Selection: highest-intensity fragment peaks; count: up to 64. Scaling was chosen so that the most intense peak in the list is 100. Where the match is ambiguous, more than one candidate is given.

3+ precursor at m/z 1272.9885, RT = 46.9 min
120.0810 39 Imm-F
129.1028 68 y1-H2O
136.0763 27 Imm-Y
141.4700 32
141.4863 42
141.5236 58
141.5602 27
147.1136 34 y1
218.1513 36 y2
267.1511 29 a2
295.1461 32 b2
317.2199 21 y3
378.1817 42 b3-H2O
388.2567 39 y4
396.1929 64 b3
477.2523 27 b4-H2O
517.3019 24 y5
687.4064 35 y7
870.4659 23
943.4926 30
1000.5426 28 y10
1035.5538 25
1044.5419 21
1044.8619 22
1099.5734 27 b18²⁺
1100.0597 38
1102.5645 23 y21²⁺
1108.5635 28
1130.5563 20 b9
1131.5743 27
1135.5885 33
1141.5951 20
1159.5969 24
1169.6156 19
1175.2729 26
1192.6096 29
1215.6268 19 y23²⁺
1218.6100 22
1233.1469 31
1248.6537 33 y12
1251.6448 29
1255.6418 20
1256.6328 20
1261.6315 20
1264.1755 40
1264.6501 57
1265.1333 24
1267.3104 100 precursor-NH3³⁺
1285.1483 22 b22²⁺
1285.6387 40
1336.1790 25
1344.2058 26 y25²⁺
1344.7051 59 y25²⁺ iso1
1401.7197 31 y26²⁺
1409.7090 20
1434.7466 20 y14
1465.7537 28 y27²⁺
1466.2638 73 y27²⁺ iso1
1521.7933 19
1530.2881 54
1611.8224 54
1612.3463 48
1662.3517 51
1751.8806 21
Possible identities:
- FFTVTYQKDWAIIRDIAEANGETFNQAGLEAVAK: very high, 99%
PTMs: none
Elemental formula: C174H262N44O53
Matched intensity: 48%
Bonds covered: 17 of 33
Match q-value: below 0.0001
Species: Nitratidesulfovibrio vulgaris
Measured neutral mass: 3815.944 Da
Order not fixed by the main ion series: V4-Q7, W10-A11, R14-E18, A19-N20, G21-E22, T23-F24, N25-A27, G28-L29

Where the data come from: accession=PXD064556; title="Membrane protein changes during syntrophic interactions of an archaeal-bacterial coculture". The study covers Nitratidesulfovibrio vulgaris str. Hildenborough and Methanococcus maripaludis S2. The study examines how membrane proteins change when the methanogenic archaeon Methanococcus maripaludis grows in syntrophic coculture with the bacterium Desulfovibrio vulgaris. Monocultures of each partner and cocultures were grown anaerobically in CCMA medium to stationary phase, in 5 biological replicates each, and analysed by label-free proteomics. The sample: material: whole cells; medium: CCMA medium, anaerobic, 37 °C; time: stationary phase. Proteins were digested with trypsin. Which instrument and fragmentation? Orbitrap Exploris 480 and HCD.